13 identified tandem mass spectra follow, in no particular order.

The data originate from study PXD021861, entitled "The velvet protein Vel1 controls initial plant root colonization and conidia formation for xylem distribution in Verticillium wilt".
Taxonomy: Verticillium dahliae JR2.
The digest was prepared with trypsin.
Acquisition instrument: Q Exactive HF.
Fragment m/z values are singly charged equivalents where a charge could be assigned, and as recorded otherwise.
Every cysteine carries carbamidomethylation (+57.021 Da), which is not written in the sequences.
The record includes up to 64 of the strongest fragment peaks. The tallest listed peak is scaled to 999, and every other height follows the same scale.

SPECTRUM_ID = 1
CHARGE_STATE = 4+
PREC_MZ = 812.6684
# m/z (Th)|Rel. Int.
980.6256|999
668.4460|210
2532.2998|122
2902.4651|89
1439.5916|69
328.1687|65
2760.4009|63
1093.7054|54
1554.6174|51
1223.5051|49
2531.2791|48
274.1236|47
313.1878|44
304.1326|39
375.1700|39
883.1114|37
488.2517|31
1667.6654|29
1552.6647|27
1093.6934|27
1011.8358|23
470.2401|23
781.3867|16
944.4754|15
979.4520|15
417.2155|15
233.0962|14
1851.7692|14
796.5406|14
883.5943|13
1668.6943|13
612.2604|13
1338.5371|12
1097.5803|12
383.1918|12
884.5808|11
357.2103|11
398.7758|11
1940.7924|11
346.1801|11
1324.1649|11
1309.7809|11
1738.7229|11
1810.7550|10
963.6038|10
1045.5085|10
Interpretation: ITMAAIDPTRPEGPEDEDSEIPSKPLAVLR
Estimated probability: 90%
PTMs: none
Calculated monoisotopic mass: 3246.6442 Da
Error: +0.1 ppm
Stretches of unproven order: I1-T2, P8-D18, S19-E20, P22-S23, P25-R30
Marked peaks:
y6 668.4460
y7 796.5406
y7++ 398.7758
y9 980.6256
y10 1093.7054
y12 1309.7809
y23 2532.2998
y24++ 1324.1649
y24+++ 883.1114
y25 2760.4009
y26+++ 944.4754
y27 2902.4651
y28+++ 1011.8358
b3 346.1801
b4 417.2155
b5 488.2517
y9-NH3 963.6038
b3-H2O 328.1687
b5-H2O 470.2401
b15-H2O++ 781.3867
int(TM) 233.0962
int(MAA) 274.1236
int(TMA) 304.1326
int(PSK) 313.1878
int(TMAA) 375.1700

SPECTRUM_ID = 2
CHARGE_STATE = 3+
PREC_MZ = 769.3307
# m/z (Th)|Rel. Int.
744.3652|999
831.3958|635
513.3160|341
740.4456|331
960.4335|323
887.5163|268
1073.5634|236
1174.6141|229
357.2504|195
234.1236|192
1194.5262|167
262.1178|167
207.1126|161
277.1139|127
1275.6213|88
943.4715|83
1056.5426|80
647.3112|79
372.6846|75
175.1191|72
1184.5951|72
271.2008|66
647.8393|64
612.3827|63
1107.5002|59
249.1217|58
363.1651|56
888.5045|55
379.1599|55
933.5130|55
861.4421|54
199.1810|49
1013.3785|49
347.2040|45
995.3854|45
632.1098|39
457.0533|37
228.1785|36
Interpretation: GGYTGEDGFEVSFESPGNEATR
Estimated probability: 90%
PTMs: none
Calculated monoisotopic mass: 2304.9771 Da
Error: -3.0 ppm
Stretches of unproven order: G1-T4, G5-E10, G17-E19, A20-T21
Marked peaks:
y1 175.1191
y3 347.2040
y6 647.3112
y7 744.3652
y7++ 372.6846
y8 831.3958
y9 960.4335
y10 1107.5002
y11 1194.5262
b4 379.1599
b10 1013.3785
b10-H2O 995.3854

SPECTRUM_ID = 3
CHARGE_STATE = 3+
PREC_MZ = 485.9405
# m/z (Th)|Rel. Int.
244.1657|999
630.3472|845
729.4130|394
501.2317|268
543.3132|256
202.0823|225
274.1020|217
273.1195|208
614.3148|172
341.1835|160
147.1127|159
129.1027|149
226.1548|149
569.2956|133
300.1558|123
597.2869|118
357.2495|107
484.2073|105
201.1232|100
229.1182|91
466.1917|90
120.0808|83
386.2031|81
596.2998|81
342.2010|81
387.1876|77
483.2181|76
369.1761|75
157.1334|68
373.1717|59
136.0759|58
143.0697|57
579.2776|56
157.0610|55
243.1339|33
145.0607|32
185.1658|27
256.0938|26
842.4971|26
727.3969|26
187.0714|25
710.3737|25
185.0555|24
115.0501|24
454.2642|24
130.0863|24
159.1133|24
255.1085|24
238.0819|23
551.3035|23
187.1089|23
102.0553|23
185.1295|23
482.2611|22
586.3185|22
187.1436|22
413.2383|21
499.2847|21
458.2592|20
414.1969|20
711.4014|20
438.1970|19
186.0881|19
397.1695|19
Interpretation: SNAIDLLVSGELPK
Estimated probability: 99%
PTMs: none
Calculated monoisotopic mass: 1454.7981 Da
Error: +1.1 ppm
Source protein: MGS-like domain-containing protein (BJF96_g4752, A0A2J8CVR0)
Position in protein: 489-502
Stretches of unproven order: S1-N2, G10-E11
Marked peaks:
y1 147.1127
y2 244.1657
y3 357.2495
y5 543.3132
y6 630.3472
y7 729.4130
y8 842.4971
b2 202.0823
b3 273.1195
b4 386.2031
b5 501.2317
b6 614.3148
b7 727.3969
y1-H2O 129.1027
y1-NH3 130.0863
y2-H2O 226.1548
y7-H2O 711.4014
y8-NH3++ 413.2383
b2-NH3 185.0555
b3-H2O 255.1085
b3-NH3 256.0938
b4-NH3 369.1761
b5-H2O 483.2181
b5-NH3 484.2073
b6-H2O 596.2998
b6-NH3 597.2869
b7-NH3 710.3737
a6 586.3185
int(SG) 145.0607
int(AI-CO) 157.1334
int(VS-CO) 159.1133
int(AI) 185.1295
int(NA) 186.0881
int(GE) 187.0714
int(VS) 187.1089
int(ID-CO) 201.1232
int(ID) 229.1182
int(EL) 243.1339
int(SGE) 274.1020
int(AID) 300.1558
int(IDL) 342.2010
int(VSGE) 373.1717
int(SGEL) 387.1876
int(NAID) 414.1969
immonium E 102.0553

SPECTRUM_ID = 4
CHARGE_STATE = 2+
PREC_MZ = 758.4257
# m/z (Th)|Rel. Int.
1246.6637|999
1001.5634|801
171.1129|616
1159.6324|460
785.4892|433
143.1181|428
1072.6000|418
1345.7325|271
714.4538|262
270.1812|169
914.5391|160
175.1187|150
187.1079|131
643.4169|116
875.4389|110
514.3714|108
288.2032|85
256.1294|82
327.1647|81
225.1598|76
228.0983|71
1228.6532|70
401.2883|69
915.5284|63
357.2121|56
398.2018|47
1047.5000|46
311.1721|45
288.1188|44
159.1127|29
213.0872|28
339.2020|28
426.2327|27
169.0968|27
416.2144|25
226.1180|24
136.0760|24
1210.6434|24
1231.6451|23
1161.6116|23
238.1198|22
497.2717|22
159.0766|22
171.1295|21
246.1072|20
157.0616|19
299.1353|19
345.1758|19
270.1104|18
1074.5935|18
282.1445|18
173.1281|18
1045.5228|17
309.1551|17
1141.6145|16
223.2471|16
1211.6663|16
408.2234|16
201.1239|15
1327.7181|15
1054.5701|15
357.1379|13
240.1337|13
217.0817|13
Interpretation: AVVSSASEAAELLLR
Estimated probability: 99%
PTMs: none
Calculated monoisotopic mass: 1514.8304 Da
Error: +4.2 ppm
Source protein: CCT-beta (BJF96_g10268, A0A2J8BNP5)
Position in protein: 501-515
Stretches of unproven order: A1-V2
Marked peaks:
y1 175.1187
y2 288.2032
y3 401.2883
y4 514.3714
y5 643.4169
y6 714.4538
y7 785.4892
y8 914.5391
y9 1001.5634
y10 1072.6000
y11 1159.6324
y12 1246.6637
y13 1345.7325
b2 171.1129
b3 270.1812
b4 357.2121
b13 1228.6532
y11-H2O 1141.6145
y13-H2O 1327.7181
b4-H2O 339.2020
b5-H2O 426.2327
b6-H2O 497.2717
a2 143.1181
int(SA) 159.0766
int(VS-CO) 159.1127
int(VS-H2O) 169.0968
int(VS) 187.1079
int(SE) 217.0817
int(SSA-H2O) 228.0983
int(SSA) 246.1072
int(ASE-H2O) 270.1104
int(ASE) 288.1188
int(VSSA) 345.1758

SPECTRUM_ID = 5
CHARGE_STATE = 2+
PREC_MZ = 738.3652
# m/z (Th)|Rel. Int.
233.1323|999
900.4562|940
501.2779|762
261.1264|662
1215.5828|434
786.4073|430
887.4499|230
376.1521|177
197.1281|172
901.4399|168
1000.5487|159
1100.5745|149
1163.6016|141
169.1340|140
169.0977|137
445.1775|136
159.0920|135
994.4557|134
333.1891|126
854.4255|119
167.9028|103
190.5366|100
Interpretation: M(ox)LDSIGVDQPAWK
Estimated probability: 90%
PTMs: oxidation on M1
Calculated monoisotopic mass: 1474.7126 Da
Error: +2.2 ppm
Stretches of unproven order: M1-L2, S4-I5, G6-Q9, P10-A11, W12-K13
Marked peaks:
y2 333.1891
y4 501.2779
y8 900.4562
y10 1100.5745
y11 1215.5828
b2 261.1264
b3 376.1521
b2-CH4SO 197.1281
b4-H2O 445.1775
a2 233.1323
int(PA) 169.0977
immonium W 159.0920

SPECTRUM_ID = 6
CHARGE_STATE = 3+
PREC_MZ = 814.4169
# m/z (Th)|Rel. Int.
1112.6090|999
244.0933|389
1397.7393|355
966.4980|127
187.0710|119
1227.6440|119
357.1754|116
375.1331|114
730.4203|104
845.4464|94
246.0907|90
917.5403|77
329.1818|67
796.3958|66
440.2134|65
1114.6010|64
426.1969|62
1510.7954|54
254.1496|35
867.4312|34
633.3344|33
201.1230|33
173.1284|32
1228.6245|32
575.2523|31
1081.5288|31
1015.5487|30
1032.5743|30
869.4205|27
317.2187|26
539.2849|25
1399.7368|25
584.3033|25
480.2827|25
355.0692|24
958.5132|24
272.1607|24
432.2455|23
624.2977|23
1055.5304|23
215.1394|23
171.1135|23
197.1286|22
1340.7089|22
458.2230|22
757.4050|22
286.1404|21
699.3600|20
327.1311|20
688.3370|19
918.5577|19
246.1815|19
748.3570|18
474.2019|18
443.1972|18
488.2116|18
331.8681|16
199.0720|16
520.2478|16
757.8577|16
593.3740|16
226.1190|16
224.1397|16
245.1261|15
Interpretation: DAGITVMNEIGLDPGIDHLYAVK
Estimated probability: 99%
PTMs: none
Calculated monoisotopic mass: 2440.2308 Da
Error: -0.8 ppm
Source protein: Saccharopine dehydrogenase [NADP(+), L-glutamate-forming] (BJF96_g1439, A0A2J8FL64)
Position in protein: 114-136
Stretches of unproven order: D1-A2, V6-M7, N8-I10, G15-I16, V22-K23
Marked peaks:
y2 246.1815
y3 317.2187
y4 480.2827
y5 593.3740
y6 730.4203
y7 845.4464
y9 1015.5487
y10 1112.6090
y11 1227.6440
y12 1340.7089
y13 1397.7393
b2 187.0710
b3 244.0933
b4 357.1754
b5 458.2230
b7 688.3370
b5-H2O 440.2134
b6-H2O 539.2849
a4 329.1818
int(GI) 171.1135
int(TV-CO) 173.1284
int(IT-H2O) 197.1286
int(TV) 201.1230
int(IT) 215.1394
int(MN) 246.0907
int(GIT-H2O) 254.1496
int(GIT) 272.1607
int(GLD) 286.1404
int(MNE) 375.1331
int(VMNE) 474.2019
int(PGIDH) 520.2478
int(PGIDHL) 633.3344

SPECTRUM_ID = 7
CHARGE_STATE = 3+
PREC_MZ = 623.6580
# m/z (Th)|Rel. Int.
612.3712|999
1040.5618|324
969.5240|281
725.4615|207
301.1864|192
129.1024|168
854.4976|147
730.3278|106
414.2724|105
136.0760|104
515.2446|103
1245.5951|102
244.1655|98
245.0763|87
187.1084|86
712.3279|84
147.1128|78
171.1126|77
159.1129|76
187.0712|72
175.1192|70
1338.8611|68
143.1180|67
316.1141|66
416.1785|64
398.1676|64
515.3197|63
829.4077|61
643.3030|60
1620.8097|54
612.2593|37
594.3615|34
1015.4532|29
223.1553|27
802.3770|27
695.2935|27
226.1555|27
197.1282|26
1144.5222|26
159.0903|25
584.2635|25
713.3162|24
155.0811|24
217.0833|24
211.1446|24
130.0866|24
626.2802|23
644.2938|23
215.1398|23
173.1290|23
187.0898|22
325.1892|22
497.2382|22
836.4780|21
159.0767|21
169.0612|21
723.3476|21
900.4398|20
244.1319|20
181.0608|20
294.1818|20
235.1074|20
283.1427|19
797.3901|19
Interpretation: GDKDVQSVADELPTLGPK
Estimated probability: 99%
PTMs: none
Calculated monoisotopic mass: 1867.9527 Da
Error: -0.3 ppm
Source protein: Tryptophan synthase (BJF96_g1272, A0A2J8E7Z8)
Position in protein: 690-707
Stretches of unproven order: G1-D4
Marked peaks:
y1 147.1128
y2 244.1655
y3 301.1864
y4 414.2724
y5 515.3197
y6 612.3712
y7 725.4615
y8 854.4976
y9 969.5240
y10 1040.5618
b4 416.1785
b5 515.2446
b6 643.3030
b7 730.3278
b8 829.4077
b9 900.4398
b11 1144.5222
y1-H2O 129.1024
y1-NH3 130.0866
y2-H2O 226.1555
y6-H2O 594.3615
y8-H2O 836.4780
b3-H2O 283.1427
b4-H2O 398.1676
b5-H2O 497.2382
b6-NH3 626.2802
b7-H2O 712.3279
b7-NH3 713.3162
int(VA-CO) 143.1180
int(GP) 155.0811
int(AD-CO) 159.0767
int(SV-CO) 159.1129
int(VA) 171.1126
int(AD) 187.0712
int(SV) 187.1084
int(TL-H2O) 197.1282
int(LP) 211.1446
int(TL) 215.1398
int(DE-CO) 217.0833
int(DE) 245.0763
int(ADE) 316.1141

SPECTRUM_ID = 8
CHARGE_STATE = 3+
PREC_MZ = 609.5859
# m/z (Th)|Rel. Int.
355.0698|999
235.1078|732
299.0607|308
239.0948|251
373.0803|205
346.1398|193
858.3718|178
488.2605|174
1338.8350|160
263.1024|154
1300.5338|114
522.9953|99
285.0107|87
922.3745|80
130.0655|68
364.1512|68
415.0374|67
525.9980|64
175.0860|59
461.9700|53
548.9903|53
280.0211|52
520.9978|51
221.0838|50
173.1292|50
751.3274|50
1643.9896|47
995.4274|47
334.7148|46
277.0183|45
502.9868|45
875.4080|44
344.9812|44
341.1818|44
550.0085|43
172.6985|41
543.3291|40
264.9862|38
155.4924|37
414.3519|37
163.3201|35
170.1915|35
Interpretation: DFTVSAM(ox)HGDM(ox)DQGQR
Estimated probability: 90%
PTMs: oxidation on M7 and oxidation on M11
Calculated monoisotopic mass: 1825.7359 Da
Error: -0.0 ppm
Source protein: ATP-dependent RNA helicase eIF4A (BJF96_g2161, A0A2J8CBQ1)
Position in protein: 287-302
Stretches of unproven order: D1-F2, V4-H8, G9-D12, Q13-R16
Marked peaks:
y4 488.2605
y8 922.3745
b2 263.1024
b3 364.1512
y8-CH4SO 858.3718
y9-CH4SO 995.4274
y12-CH4SO 1300.5338
b3-H2O 346.1398
a2 235.1078

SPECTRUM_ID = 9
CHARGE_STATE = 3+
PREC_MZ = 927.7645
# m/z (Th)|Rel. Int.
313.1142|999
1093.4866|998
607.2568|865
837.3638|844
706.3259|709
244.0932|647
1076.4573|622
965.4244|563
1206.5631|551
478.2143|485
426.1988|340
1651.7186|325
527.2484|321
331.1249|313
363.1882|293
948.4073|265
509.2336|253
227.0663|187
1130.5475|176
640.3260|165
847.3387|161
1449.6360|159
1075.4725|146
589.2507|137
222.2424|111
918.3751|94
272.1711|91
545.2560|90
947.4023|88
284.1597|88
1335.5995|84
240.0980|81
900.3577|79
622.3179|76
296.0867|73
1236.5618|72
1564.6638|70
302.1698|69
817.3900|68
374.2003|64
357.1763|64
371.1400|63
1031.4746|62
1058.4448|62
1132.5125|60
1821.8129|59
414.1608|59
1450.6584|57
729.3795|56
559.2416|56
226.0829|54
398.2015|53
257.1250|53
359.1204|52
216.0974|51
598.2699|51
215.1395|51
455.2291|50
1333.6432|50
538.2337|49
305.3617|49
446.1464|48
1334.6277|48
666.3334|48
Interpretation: DQSITIASGSGLSDNEIQQMVEDSEK
Estimated probability: 99%
PTMs: none
Calculated monoisotopic mass: 2780.2658 Da
Error: +2.1 ppm
Source protein: Iron-sulfur cluster biogenesis chaperone, mitochondrial (BJF96_g2420, A0A2J8CSB9)
Position in protein: 533-558
Stretches of unproven order: I4-T5, I6-A7, S8-S10, G11-L12, S24-K26
Marked peaks:
y3 363.1882
y4 478.2143
y5 607.2568
y6 706.3259
y7 837.3638
y8 965.4244
y9 1093.4866
y10 1206.5631
y11 1335.5995
y12 1449.6360
y13 1564.6638
y14 1651.7186
y16 1821.8129
y25++ 1333.6432
b2 244.0932
b3 331.1249
b5 545.2560
b7 729.3795
y5-H2O 589.2507
y8-H2O 947.4023
y8-NH3 948.4073
y9-H2O 1075.4725
y9-NH3 1076.4573
y9-H2O++ 538.2337
b2-H2O 226.0829
b2-NH3 227.0663
b3-H2O 313.1142
b4-H2O 426.1988
b5-H2O 527.2484
b6-H2O 640.3260
a2 216.0974
int(IT) 215.1395
int(QQ) 257.1250
int(SIT-H2O) 284.1597
int(SIT) 302.1698
int(NEI) 357.1763
int(DNE) 359.1204

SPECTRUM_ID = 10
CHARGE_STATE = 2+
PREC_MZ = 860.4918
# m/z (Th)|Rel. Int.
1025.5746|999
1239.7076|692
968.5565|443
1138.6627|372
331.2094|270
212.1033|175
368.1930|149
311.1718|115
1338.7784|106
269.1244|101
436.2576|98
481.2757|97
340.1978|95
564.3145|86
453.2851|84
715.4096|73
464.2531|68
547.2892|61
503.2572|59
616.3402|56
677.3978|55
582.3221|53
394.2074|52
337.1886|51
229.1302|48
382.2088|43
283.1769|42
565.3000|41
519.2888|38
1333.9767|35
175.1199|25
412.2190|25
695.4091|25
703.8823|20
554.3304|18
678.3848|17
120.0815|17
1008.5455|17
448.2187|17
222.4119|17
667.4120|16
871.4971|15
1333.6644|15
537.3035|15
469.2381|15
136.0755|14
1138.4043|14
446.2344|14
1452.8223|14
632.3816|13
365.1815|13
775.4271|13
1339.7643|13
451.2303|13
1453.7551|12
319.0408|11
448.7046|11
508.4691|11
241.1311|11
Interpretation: IGPNVTIGPGVVIGDGVR
Estimated probability: 99%
PTMs: none
Calculated monoisotopic mass: 1718.9679 Da
Error: +0.7 ppm
Source protein: Mannose-1-phosphate guanyltransferase (BJF96_g2840, A0A2J8D1J9)
Position in protein: 272-289
Stretches of unproven order: I1-G2, G10-V11, G16-V17
Marked peaks:
y1 175.1199
y3 331.2094
y4 446.2344
y5 503.2572
y6 616.3402
y7 715.4096
y9 871.4971
y9++ 436.2576
y10 968.5565
y11 1025.5746
y12 1138.6627
y13 1239.7076
y14 1338.7784
y15 1452.8223
y16++ 775.4271
b4 382.2088
b5 481.2757
b6 582.3221
b7 695.4091
y11-NH3 1008.5455
b4-NH3 365.1815
b5-NH3 464.2531
b6-H2O 564.3145
b6-NH3 565.3000
b7-H2O 677.3978
b7-NH3 678.3848
a5 453.2851
a6 554.3304
a7 667.4120
int(PN) 212.1033
int(GPN) 269.1244
int(PNV) 311.1718
int(GPNV) 368.1930
int(PNVT) 412.2190

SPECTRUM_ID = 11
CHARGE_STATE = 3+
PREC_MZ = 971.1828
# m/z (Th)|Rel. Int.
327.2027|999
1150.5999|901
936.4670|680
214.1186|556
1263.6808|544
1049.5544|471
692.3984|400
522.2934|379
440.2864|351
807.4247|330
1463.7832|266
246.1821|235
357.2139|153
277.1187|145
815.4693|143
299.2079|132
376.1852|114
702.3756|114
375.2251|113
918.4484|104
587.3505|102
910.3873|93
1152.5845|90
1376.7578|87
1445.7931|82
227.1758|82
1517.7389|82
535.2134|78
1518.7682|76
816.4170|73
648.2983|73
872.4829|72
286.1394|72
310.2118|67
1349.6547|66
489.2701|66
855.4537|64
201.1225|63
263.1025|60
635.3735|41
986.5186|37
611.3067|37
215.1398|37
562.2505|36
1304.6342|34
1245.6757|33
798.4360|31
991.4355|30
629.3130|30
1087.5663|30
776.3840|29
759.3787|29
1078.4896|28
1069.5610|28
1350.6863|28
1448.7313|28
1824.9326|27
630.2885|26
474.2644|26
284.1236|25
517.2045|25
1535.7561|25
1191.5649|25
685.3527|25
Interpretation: NVLIFDLGGGTFDVSLLTIEDGIFEVK
Estimated probability: 99%
PTMs: none
Calculated monoisotopic mass: 2910.5266 Da
Error: -0.0 ppm
Source protein: Hsp70-like protein (BJF96_g302, A0A2J8E5I6)
Position in protein: 195-221
Stretches of unproven order: N1-V2, F12-D13, V26-K27
Marked peaks:
y2 246.1821
y3 375.2251
y4 522.2934
y5 635.3735
y6 692.3984
y7 807.4247
y8 936.4670
y9 1049.5544
y10 1150.5999
y11 1263.6808
y12 1376.7578
y13 1463.7832
y16 1824.9326
b2 214.1186
b3 327.2027
b4 440.2864
b5 587.3505
b6 702.3756
b7 815.4693
b8 872.4829
b10 986.5186
b11 1087.5663
b13 1349.6547
b14 1448.7313
b15 1535.7561
y3-H2O 357.2139
y8-H2O 918.4484
y11-H2O 1245.6757
y13-H2O 1445.7931
b6-NH3 685.3527
b7-NH3 798.4360
b8-NH3 855.4537
b11-H2O 1069.5610
b15-H2O 1517.7389
b15-NH3 1518.7682
a3 299.2079
int(SL) 201.1225
int(LT) 215.1398
int(LI) 227.1758
int(FD) 263.1025
int(FE) 277.1187
int(DLG) 286.1394
int(IFD) 376.1852
int(LIFD) 489.2701

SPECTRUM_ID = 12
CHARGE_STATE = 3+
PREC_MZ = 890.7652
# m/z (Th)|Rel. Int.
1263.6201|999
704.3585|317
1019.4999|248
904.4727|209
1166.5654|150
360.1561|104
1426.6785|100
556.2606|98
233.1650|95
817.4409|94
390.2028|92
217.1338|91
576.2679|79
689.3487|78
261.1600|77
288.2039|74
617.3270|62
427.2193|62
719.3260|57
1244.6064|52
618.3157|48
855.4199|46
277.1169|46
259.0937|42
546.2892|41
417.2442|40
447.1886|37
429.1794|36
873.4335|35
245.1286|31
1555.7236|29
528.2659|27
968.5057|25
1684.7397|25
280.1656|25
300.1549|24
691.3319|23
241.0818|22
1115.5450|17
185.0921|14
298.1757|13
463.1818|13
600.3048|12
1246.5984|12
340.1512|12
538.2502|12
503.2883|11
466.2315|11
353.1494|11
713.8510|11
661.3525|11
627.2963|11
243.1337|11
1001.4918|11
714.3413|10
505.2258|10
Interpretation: IFEIDAPSIEEYPFDSISAEELR
Estimated probability: 99%
PTMs: none
Calculated monoisotopic mass: 2669.2748 Da
Error: -0.4 ppm
Source protein: leucine--tRNA ligase (BJF96_g3964, A0AA44WJM5)
Position in protein: 46-68
Stretches of unproven order: I1-F2, P7-S8, I9-E10, L22-R23
Marked peaks:
y2 288.2039
y3 417.2442
y4 546.2892
y5 617.3270
y6 704.3585
y7 817.4409
y8 904.4727
y9 1019.4999
y10 1166.5654
y11 1263.6201
y12 1426.6785
y12++ 713.8510
y13 1555.7236
b2 261.1600
b3 390.2028
b4 503.2883
b5 618.3157
b6 689.3487
b8 873.4335
b10 1115.5450
b11 1244.6064
y9-H2O 1001.4918
y11-NH3 1246.5984
b5-H2O 600.3048
b8-H2O 855.4199
b9-H2O 968.5057
a2 233.1650
a6 661.3525
int(PS) 185.0921
int(PF-CO) 217.1338
int(EE-H2O) 241.0818
int(EI) 243.1337
int(PF) 245.1286
int(EE) 259.0937
int(FE) 277.1169
int(PSI-H2O) 280.1656
int(PSI) 298.1757
int(IDA) 300.1549
int(PFD) 360.1561
int(PSIE) 427.2193
int(PFDS) 447.1886
int(FEID) 505.2258
int(PSIEE) 556.2606
int(PSIEEY) 719.3260

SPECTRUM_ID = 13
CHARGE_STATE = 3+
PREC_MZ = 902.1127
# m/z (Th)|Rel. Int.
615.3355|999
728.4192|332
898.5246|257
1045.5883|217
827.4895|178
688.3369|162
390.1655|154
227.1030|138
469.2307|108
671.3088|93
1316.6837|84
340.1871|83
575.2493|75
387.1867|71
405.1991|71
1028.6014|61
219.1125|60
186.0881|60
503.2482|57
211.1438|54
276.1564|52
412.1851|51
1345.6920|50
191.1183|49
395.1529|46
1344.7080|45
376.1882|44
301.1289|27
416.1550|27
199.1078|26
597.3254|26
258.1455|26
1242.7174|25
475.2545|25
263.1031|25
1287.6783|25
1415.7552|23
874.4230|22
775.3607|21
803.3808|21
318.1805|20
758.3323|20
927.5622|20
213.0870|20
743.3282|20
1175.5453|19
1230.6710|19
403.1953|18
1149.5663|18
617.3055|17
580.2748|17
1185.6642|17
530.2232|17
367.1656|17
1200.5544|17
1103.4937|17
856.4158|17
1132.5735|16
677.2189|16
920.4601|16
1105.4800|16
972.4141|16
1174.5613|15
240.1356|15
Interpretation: ANPEYLSVNWDAGGGGAFAVIPLEEK
Estimated probability: 99%
PTMs: none
Calculated monoisotopic mass: 2703.3180 Da
Error: -0.7 ppm
Stretches of unproven order: A1-N2, P3-E4, N9-W10, G15-A17, P22-L23, E25-K26
Marked peaks:
y2 276.1564
y3 405.1991
y5 615.3355
y6 728.4192
y7 827.4895
y8 898.5246
y9 1045.5883
y12 1230.6710
y13 1287.6783
y14 1344.7080
y15 1415.7552
b2 186.0881
b4 412.1851
b5 575.2493
b6 688.3369
b7 775.3607
b8 874.4230
b10 1174.5613
y2-H2O 258.1455
y3-H2O 387.1867
y5-H2O 597.3254
b4-NH3 395.1529
b6-NH3 671.3088
b7-NH3 758.3323
b8-H2O 856.4158
int(AF-CO) 191.1183
int(PE-CO) 199.1078
int(IP) 211.1438
int(AF) 219.1125
int(PE) 227.1030
int(NW) 301.1289
int(FAV) 318.1805
int(PLE) 340.1871
int(PEY) 390.1655
int(NWD) 416.1550
int(PLEE) 469.2307
int(PEYL) 503.2482